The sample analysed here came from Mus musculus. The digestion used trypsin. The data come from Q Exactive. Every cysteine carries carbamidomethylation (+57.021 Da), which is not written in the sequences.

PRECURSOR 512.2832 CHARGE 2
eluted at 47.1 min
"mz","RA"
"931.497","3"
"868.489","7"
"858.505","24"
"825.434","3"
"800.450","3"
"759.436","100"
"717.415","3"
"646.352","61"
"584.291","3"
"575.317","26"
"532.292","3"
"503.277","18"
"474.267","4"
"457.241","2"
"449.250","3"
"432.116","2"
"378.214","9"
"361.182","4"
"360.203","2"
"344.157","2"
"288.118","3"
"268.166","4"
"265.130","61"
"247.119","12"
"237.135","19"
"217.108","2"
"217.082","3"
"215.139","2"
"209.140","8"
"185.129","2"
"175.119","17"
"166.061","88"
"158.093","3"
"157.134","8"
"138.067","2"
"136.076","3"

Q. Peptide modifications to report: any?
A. Yes, it carries formylation on the N-terminus.

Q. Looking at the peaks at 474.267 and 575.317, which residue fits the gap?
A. Peak-to-peak difference 101.050; matches threonine (T), residue mass 101.048.

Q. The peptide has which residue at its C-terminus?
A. Arginine (R).

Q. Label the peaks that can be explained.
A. {"a1+": 138.067, "int(LA-CO)": 157.134, "y1-NH3+": 158.093, "b1+": 166.061, "y1+": 175.119, "int(LA)": 185.129, "int(TL)": 215.139, "a2+": 237.135, "b2-H2O+": 247.119, "b2+": 265.130, "y3-NH3+": 344.157, "b3-H2O+": 360.203, "y3+": 361.182, "b3+": 378.214, "b4+": 449.250, "y4-NH3+": 457.241, "y4+": 474.267, "precursor-H2O++": 503.277, "b5-H2O+": 532.292, "y5+": 575.317, "y6+": 646.352, "y7+": 759.436, "y8+": 858.505}

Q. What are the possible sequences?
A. (fo)-HVLATLGER
Assignment confidence: 90%